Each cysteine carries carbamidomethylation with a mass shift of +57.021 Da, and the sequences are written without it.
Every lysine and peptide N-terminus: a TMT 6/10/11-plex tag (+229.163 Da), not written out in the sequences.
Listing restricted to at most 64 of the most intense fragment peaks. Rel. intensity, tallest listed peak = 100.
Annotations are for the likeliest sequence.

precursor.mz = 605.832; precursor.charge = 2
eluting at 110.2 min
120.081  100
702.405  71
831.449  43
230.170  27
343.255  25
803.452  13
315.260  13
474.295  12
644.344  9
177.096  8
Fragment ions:
343.255 b1
474.295 b2
702.405 b4
831.449 b5
315.260 a1
803.452 a5
120.081 Imm-F
230.170 tag ion
First choice: IMLDEFIT
Posterior probability: 0.98
Not ruled out: none found
Elemental formula: C53[13C]4H92N9[15N]O16S | Monoisotopic mass: 1209.6518 Da | Precursor neutral mass: 1209.649 Da | Peptide ends: one end was not made by the enzyme | Stretches of unproven order: L3-D4, F6-T8

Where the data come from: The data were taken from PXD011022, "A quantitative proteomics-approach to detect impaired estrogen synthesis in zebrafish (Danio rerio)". The sample comes from Danio rerio. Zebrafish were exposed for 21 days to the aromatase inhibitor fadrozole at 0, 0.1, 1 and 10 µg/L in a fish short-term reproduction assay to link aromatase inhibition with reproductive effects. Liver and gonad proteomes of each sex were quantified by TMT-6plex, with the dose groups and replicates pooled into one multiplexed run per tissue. Conditions of this sample: material: liver; time: 21 days exposure. Proteins were digested with trypsin. Recorded on Q Exactive.